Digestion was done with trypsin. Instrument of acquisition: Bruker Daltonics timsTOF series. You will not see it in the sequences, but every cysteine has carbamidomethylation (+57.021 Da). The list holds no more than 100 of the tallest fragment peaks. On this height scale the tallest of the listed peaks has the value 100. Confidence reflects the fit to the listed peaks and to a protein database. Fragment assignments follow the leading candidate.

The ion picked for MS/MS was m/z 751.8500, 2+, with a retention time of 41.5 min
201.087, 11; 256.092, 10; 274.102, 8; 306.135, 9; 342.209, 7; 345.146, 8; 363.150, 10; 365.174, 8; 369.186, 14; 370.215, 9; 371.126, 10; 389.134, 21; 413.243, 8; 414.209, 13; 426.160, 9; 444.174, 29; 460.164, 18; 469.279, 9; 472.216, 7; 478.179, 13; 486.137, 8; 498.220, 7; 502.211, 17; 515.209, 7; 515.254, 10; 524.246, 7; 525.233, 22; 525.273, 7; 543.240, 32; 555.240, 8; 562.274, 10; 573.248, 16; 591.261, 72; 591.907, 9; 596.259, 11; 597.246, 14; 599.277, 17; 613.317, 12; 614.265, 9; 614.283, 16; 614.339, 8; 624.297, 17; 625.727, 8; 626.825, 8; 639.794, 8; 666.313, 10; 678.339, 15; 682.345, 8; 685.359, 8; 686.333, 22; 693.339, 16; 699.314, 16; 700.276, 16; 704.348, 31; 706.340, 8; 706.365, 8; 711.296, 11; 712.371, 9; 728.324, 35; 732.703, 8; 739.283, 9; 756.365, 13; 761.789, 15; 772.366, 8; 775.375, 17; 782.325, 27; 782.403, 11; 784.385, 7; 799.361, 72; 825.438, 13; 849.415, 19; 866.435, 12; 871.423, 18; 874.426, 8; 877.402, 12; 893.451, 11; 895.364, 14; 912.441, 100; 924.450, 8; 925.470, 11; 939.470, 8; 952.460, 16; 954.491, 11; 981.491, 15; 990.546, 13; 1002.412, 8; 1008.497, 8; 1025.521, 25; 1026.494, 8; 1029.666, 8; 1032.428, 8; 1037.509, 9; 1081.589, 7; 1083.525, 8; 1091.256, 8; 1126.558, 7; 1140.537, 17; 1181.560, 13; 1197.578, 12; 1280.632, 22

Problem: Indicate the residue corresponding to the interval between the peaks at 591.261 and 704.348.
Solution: A difference of 113.087 is observed; it matches leucine or isoleucine (L/I), residue mass 113.084.

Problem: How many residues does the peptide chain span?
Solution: A total of 16 residues.

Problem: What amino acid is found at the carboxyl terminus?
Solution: It is alanine (A).

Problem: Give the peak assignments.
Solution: 306.135 is y3 +TDA | 363.150 is y4 +G | 478.179 is y5 +D | 591.261 is y6 +L | 704.348 is y7 +I | 775.375 is y8 +A | 201.087 is b2 +AE | 444.174 is b5 +AGD | 543.240 is b6 +V | 614.283 is b7 +A | 728.324 is b8 +N | 799.361 is b9 +A | 912.441 is b10 +I | 1025.521 is b11 +L | 1140.537 is b12 +D | 1197.578 is b13 +G | 345.146 is y4-H2O | 460.164 is y5-H2O | 573.248 is y6-H2O | 686.333 is y7-H2O | 871.423 is y9-H2O | 426.160 is b5-H2O | 525.233 is b6-H2O | 596.259 is b7-H2O | 711.296 is b8-NH3 | 782.325 is b9-NH3 | 1008.497 is b11-NH3 | 1280.632 is b14-H2O | 256.092 is int DGT-H2O | 274.102 is int DGT | 389.134 is int DGTD | 413.243 is int AILD

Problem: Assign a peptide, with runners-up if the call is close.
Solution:
1) AEAGDVANAILDGTDA [confident]

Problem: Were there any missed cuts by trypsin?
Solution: No.

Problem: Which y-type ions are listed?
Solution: y3, y4, y5, y6, y7 and y8.

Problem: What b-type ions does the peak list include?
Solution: b2, b5, b6, b7, b8, b9, b10, b11, b12 and b13.

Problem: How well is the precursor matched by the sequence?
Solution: The calculated value is m/z 751.8521, and the resulting error is -2.8 ppm.